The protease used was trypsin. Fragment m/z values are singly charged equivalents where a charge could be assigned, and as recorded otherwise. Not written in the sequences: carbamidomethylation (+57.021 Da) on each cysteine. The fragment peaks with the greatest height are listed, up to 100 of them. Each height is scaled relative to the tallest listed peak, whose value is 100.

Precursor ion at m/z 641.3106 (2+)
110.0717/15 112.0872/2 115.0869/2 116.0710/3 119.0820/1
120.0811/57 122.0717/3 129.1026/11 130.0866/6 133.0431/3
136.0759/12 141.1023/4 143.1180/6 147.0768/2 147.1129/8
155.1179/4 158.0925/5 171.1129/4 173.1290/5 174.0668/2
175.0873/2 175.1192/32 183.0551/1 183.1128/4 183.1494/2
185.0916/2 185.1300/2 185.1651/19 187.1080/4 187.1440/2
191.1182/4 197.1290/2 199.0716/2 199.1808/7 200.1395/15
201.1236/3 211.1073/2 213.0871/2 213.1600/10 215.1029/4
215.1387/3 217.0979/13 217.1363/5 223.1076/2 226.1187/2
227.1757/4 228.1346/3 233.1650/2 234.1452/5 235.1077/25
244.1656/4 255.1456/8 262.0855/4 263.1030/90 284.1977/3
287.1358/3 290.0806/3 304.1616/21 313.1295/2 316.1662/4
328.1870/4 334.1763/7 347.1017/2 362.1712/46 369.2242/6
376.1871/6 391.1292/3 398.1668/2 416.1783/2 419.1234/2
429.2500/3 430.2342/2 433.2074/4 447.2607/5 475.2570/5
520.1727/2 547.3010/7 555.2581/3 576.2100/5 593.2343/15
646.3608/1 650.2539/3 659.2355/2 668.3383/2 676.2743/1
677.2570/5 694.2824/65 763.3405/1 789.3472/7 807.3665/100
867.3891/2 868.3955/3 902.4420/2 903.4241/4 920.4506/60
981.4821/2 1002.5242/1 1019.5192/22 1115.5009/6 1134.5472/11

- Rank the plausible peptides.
  FDVIITCEER, probability 0.99

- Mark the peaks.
  112.0872 [immonium R-NH3] | 120.0811 [immonium F] | 133.0431 [immonium C(cam)] | 158.0925 [y1-NH3] | 175.1192 [y1] | 185.1651 [VI-CO internal] | 187.1080 [DV-CO internal] | 187.1440 [IT-CO internal] | 197.1290 [IT-H2O internal] | 199.1808 [II-CO internal] | 213.1600 [VI internal] | 215.1029 [DV internal] | 215.1387 [IT internal] | 227.1757 [II internal] | 235.1077 [a2] | 262.0855 [TC internal] | 263.1030 [b2] | 287.1358 [y2-NH3] | 290.0806 [CE internal] | 304.1616 [y2] | 328.1870 [DVI internal] | 334.1763 [a3] | 362.1712 [b3] | 391.1292 [TCE internal] | 416.1783 [y3-NH3] | 419.1234 [CEE internal] | 433.2074 [y3] | 447.2607 [a4] | 475.2570 [b4] | 520.1727 [TCEE internal] | 576.2100 [y4-NH3] | 593.2343 [y4] | 676.2743 [y5-H2O] | 677.2570 [y5-NH3] | 694.2824 [y5] | 807.3665 [y6] | 902.4420 [y7-H2O] | 903.4241 [y7-NH3] | 920.4506 [y7] | 1019.5192 [y8] | 1134.5472 [y9]